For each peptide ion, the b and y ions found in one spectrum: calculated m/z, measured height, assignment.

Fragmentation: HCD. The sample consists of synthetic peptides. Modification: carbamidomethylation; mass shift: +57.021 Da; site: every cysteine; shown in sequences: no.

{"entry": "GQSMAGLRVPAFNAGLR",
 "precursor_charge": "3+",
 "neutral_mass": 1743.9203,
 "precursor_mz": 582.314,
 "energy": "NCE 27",
 "ions": [[780.427,100,"y15^2"],[671.391,50,"y13^2"],[635.873,37,"y12^2"],[736.911,31,"y14^2"],[186.087,23,"b2"],[845.463,10,"y8"],[550.820,7,"y10^2"],[273.119,7,"b3"],[423.235,5,"y8^2"],[748.410,5,"y7"],[607.362,4,"y11^2"],[175.119,3,"y1"],[677.373,3,"y6"],[416.262,3,"y4"],[530.305,3,"y5"],[900.472,2,"b9"],[997.525,2,"b10"],[345.224,1,"y3"],[288.203,1,"y2"],[801.404,1,"b8"],[404.160,1,"b4"]]}

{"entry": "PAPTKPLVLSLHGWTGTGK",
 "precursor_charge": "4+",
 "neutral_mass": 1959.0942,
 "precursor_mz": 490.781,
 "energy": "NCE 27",
 "ions": [[598.009,100,"y17^3"],[621.688,24,"y18^3"],[169.097,24,"b2"],[733.412,23,"y14^2"],[489.277,15,"y14^3"],[628.343,12,"y12^2"],[706.352,11,"y7"],[578.809,10,"y11^2"],[422.209,6,"y8^2"],[592.345,6,"b6"],[797.459,5,"y15^2"],[522.267,5,"y10^2"],[147.113,4,"y1"],[843.411,4,"y8"],[531.975,4,"y15^3"],[684.885,4,"y13^2"],[463.251,4,"y5"],[418.924,4,"b12^3"],[847.983,3,"y16^2"],[649.330,3,"y6"],[495.293,2,"b5"],[204.134,2,"y2"],[353.218,2,"b7^2"],[437.931,2,"b13^3"],[502.811,2,"b10^2"],[296.676,2,"b6^2"],[367.198,2,"b4"],[1043.527,1,"y10"],[478.751,1,"y9^2"],[362.203,1,"y4"],[402.753,1,"b8^2"],[565.658,1,"y16^3"],[956.495,1,"y9"],[1156.611,1,"y11"],[305.182,1,"y3"],[266.150,1,"b3"]]}

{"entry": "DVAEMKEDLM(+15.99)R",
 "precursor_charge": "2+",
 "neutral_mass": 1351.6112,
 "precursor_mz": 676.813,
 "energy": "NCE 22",
 "ions": [[569.765,100,"y9^2"],[619.299,60,"y10^2"],[679.308,48,"y5"],[415.182,40,"b4"],[435.238,39,"y3"],[918.387,37,"b8"],[938.443,36,"y7"],[807.403,36,"y6"],[286.140,22,"b3"],[215.103,20,"b2"],[534.247,20,"y8^2"],[550.265,15,"y4"],[546.223,15,"b5"],[1138.523,13,"y9"],[1067.486,13,"y8"],[175.119,11,"y1"],[469.725,11,"y7^2"],[803.360,9,"b7"],[1178.507,4,"b10"]]}

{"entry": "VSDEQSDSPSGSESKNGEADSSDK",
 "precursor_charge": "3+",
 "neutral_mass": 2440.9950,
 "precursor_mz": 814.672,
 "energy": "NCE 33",
 "ions": [[942.391,100,"y19^2"],[797.845,92,"y16^2"],[841.361,80,"y17^2"],[436.204,38,"y4"],[898.874,35,"y18^2"],[1006.420,29,"y20^2"],[302.135,28,"b3"],[922.375,28,"y9"],[187.108,25,"b2"],[1128.455,22,"y22^2"],[431.177,21,"b4"],[1171.971,21,"y23^2"],[622.268,20,"y6"],[808.332,18,"y8"],[705.803,18,"y14^2"],[1070.941,15,"y21^2"],[551.231,13,"y5"],[1137.502,12,"y11"],[349.172,11,"y3"],[749.319,11,"y15^2"],[1594.683,11,"y16"],[559.236,10,"b5"],[147.113,10,"y1"],[262.140,9,"y2"],[1266.544,7,"y12"],[569.255,7,"y11^2"],[1410.598,6,"y14"],[1050.470,6,"y10"],[1353.576,5,"y13"],[677.292,4,"y13^2"],[525.739,4,"y10^2"],[751.310,4,"y7"],[1497.630,3,"y15"],[1681.715,2,"y17"],[761.295,2,"b7"]]}

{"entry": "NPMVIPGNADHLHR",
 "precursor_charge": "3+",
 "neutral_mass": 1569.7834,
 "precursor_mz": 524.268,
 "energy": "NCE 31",
 "ions": [[508.755,100,"y9^2"],[565.297,20,"y10^2"],[1016.502,14,"y9"],[562.321,8,"y4"],[614.831,7,"y11^2"],[343.143,6,"b3"],[175.119,5,"y1"],[460.228,5,"y8^2"],[212.103,5,"b2"],[677.348,5,"y5"],[312.178,4,"y2"],[281.664,4,"y4^2"],[425.262,4,"y3"],[919.449,4,"y8"],[680.351,3,"y12^2"],[442.212,3,"b4"],[431.718,2,"y7^2"],[748.385,2,"y6"],[339.178,1,"y5^2"],[862.428,1,"y7"],[555.296,1,"b5"],[374.696,1,"y6^2"],[1129.586,1,"y10"]]}

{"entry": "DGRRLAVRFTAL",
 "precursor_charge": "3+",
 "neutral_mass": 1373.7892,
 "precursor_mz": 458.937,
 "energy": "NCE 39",
 "ions": [[132.102,100,"y1"],[243.133,35,"b4^2"],[203.139,27,"y2"],[777.462,15,"y7"],[890.546,12,"y8"],[384.727,12,"b7^2"],[706.425,8,"y6"],[335.193,7,"b6^2"],[607.356,6,"y5"],[329.157,5,"b3"],[523.827,5,"y9^2"],[462.778,4,"b8^2"],[586.836,4,"b10^2"],[536.312,3,"b9^2"],[299.675,3,"b5^2"],[768.448,2,"b7"],[173.056,2,"b2"],[304.182,1,"y5^2"]]}

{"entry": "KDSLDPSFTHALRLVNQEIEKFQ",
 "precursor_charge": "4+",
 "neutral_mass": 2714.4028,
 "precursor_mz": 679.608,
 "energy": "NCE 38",
 "ions": [[147.076,100,"y1"],[559.272,90,"b5"],[294.145,54,"y2"],[244.129,36,"b2"],[422.240,31,"y3"],[743.357,27,"b7"],[1026.529,23,"b18^2"],[551.282,21,"y4"],[684.688,13,"b18^3"],[840.957,13,"b15^2"],[794.446,13,"y13^2"],[664.366,11,"y5"],[1079.076,11,"y18^2"],[444.245,11,"b4"],[890.425,11,"b8"],[575.653,10,"y14^3"],[991.473,10,"b9"],[641.674,10,"b17^3"],[897.979,9,"b16^2"],[862.976,8,"y14^2"],[598.988,8,"b16^3"],[962.008,8,"b17^2"],[913.500,7,"y15^2"],[331.161,6,"b3"]]}

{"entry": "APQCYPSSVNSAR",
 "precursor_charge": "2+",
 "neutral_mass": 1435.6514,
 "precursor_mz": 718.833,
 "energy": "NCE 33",
 "ions": [[817.416,100,"y8"],[1140.510,29,"y10"],[980.480,26,"y9"],[683.314,21,"y12^2"],[1268.569,12,"y11"],[457.186,11,"b4"],[169.097,9,"b2"],[720.363,8,"y7"],[620.250,7,"b5"],[409.212,7,"y8^2"],[297.156,6,"b3"],[447.231,5,"y4"],[175.119,5,"y1"],[633.331,4,"y6"],[546.299,3,"y5"],[333.188,2,"y3"],[490.743,2,"y9^2"],[246.156,1,"y2"],[634.788,1,"y11^2"],[717.302,1,"b6"],[804.334,1,"b7"],[1365.622,1,"y12"],[990.435,1,"b9"],[570.759,1,"y10^2"],[1104.478,1,"b10"],[891.367,1,"b8"]]}

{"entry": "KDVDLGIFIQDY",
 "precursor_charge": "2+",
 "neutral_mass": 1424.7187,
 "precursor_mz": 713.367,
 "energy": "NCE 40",
 "ions": [[182.081,100,"y1"],[741.414,62,"b7"],[888.483,39,"b8"],[297.108,37,"y2"],[628.330,32,"b6"],[458.225,29,"b4"],[244.129,26,"b2"],[343.198,24,"b3"],[571.309,17,"b5"],[425.167,10,"y3"],[1001.567,5,"b9"]]}

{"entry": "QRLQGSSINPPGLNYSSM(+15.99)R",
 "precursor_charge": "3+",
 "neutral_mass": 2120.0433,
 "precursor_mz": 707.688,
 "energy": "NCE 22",
 "ions": [[569.271,100,"y10^2"],[984.522,35,"b9"],[492.765,16,"b9^2"],[1040.483,16,"y9"],[626.293,11,"y11^2"],[1137.536,11,"y10"],[870.479,10,"b8"],[541.291,9,"b10^2"],[757.395,6,"b7"],[773.325,4,"y6"],[659.282,3,"y5"],[520.745,3,"y9^2"],[943.430,3,"y8"],[496.218,2,"y4"],[526.310,2,"b4"],[379.201,2,"b7^2"],[435.743,2,"b8^2"],[1251.579,1,"y11"],[670.363,1,"b6"],[674.870,1,"b13^2"],[175.119,1,"y1"],[589.817,1,"b11^2"],[731.892,1,"b14^2"],[886.409,1,"y7"],[322.154,1,"y2"]]}